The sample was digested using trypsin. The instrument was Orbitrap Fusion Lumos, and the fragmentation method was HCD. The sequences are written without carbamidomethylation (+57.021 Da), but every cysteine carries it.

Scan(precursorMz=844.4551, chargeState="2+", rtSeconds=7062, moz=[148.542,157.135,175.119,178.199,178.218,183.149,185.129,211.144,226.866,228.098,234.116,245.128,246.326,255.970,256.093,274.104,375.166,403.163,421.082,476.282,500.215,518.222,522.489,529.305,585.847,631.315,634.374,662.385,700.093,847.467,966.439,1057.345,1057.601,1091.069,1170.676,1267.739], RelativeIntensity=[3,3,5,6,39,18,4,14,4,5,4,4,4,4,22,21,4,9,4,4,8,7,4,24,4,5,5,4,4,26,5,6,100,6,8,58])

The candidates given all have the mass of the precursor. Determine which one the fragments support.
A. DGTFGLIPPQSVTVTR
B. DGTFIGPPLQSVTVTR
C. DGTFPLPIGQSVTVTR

Candidate C. Matched b and y ions stand at 6 for A, 6 for B and 12 for C.

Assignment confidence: 0.99
Assigned peaks:
- 175.12: y(1)
- 183.15: int PL-CO
- 211.14: int PL
- 245.13: int FP
- 256.09: b(3)-H2O
- 274.10: b(3)
- 403.16: b(4)-H2O
- 476.28: y(4)
- 500.22: b(5)-H2O
- 518.22: b(5)
- 529.31: y(10) 2+
- 585.85: y(11) 2+
- 631.32: b(6)
- 634.37: y(12) 2+
- 662.39: y(6)
- 847.47: y(8)
- 1057.60: y(10)
- 1267.74: y(12)